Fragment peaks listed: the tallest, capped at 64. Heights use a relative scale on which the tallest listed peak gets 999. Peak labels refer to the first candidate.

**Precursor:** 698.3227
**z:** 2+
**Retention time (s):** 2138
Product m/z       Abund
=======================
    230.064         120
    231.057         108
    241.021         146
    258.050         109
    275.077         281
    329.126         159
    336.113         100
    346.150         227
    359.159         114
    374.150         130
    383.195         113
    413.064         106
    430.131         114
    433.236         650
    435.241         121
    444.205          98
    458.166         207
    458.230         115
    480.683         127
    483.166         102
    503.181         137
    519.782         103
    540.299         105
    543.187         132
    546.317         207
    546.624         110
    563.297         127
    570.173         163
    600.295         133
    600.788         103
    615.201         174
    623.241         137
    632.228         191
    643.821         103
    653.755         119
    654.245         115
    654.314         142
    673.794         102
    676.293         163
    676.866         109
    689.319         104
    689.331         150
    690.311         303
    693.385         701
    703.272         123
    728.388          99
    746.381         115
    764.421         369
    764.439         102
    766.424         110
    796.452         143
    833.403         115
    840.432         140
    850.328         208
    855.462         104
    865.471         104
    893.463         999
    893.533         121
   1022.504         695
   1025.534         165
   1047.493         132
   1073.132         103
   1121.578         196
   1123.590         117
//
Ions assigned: 433.236 is y4 | 546.317 is y5 | 693.385 is y6 | 764.439 is y7 | 893.463 is y8 | 1022.504 is y9 | 1121.578 is y10 | 275.077 is b2 | 374.150 is b3 | 503.181 is b4 | 632.228 is b5 | 703.272 is b6 | 850.328 is b7 | 258.050 is b2-NH3 | 615.201 is b5-NH3 | 346.150 is a3 | 689.331 is parent-H2O 2+
Assignment: C[Carbamidomethyl]NVEEAFINTAK (prob. 0.99)
Modifications: carbamidomethylation on C1
Formula: C59H94N16O21S
Precursor mass error: -13.7 ppm
Explained intensity: 46%
Bonds covered: 7 of 11
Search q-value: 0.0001
Precursor neutral mass: 1394.631 Da
Residues whose order the peaks leave open: C1-N2, N9-K12

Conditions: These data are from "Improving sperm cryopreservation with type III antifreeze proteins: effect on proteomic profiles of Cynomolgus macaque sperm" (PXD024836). The sample: organism: Macaca fascicularis; material: sperm. Protein cleavage by trypsin. The mass spectrometer was timsTOF Pro.